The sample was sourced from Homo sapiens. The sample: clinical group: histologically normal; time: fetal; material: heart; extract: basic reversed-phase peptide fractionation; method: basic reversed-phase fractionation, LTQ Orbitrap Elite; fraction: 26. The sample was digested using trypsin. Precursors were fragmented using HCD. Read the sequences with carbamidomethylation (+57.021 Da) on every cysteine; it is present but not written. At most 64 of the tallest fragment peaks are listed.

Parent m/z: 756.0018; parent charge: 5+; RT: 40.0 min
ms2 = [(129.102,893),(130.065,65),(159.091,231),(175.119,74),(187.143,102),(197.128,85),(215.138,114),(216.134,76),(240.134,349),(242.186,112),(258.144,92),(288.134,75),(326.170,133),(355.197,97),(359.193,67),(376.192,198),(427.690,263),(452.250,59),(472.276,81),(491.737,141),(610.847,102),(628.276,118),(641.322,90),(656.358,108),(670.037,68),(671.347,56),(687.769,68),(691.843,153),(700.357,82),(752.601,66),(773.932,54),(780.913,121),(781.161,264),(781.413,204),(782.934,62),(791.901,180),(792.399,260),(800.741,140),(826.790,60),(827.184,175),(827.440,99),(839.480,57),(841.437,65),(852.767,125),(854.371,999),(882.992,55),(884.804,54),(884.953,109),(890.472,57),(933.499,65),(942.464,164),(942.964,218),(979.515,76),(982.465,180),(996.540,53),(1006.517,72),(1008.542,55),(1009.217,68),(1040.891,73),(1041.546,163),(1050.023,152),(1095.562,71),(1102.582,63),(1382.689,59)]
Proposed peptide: ITEKPSPPEKLGVTSISKDSVSLTWLKPEHDGGSR
Assignment confidence: secure, 99%
Lower-ranked matches: none
Formula: C166H271N45O55 | Precursor mass error: -1.7 ppm | Organism: Homo sapiens | Precursor neutral mass: 3774.973 Da | Residues whose order the peaks leave open: I1-T2, E3-K4, P5-S6, P8-E9, G12-V13, T14-S15, S22-L23, P28-E29, H30-D31, G32-S34
Fragment assignments: 854.37 (y8), 240.13 (internal-EK-H2O), 427.69 (y8++), 792.40 (y14++ isotope), 159.09 (imm W), 942.96 (y17++ isotope), 376.19 (y4), 982.47 (y9), 791.90 (y14++), 942.46 (y17++), 691.84 (y12++), 1050.02 (y19++), 491.74 (y9++), 800.74 (y22+++), 326.17 (b3-H2O), 852.77 (y24+++), 628.28 (y6), 215.14 (b2), 242.19 (internal-KL), 884.95 (y16++), 656.36 (b6), 187.14 (a2), 610.85 (b11++), 355.20 (internal-EKP), 258.14 (internal-EK), 641.32 (y11++), 197.13 (b2-H2O), 700.36 (y19+++), 472.28 (b4), 216.13 (internal-SK), 979.52 (b9), 288.13 (internal-TW), 175.12 (y1), 1040.89 (y29+++), 1006.52 (y18++), 1095.56 (y10), 670.04 (b19+++), 359.19 (internal-TEK), 752.60 (prec-NH3^5), 841.44 (y15++), 782.93 (b15++), 1382.69 (y12), 452.25 (internal-PPEK), 890.47 (y25+++), 839.48 (b16++), 671.35 (y18+++), 882.99 (b17++), 1008.54 (y28+++), 773.93 (b15-H2O++)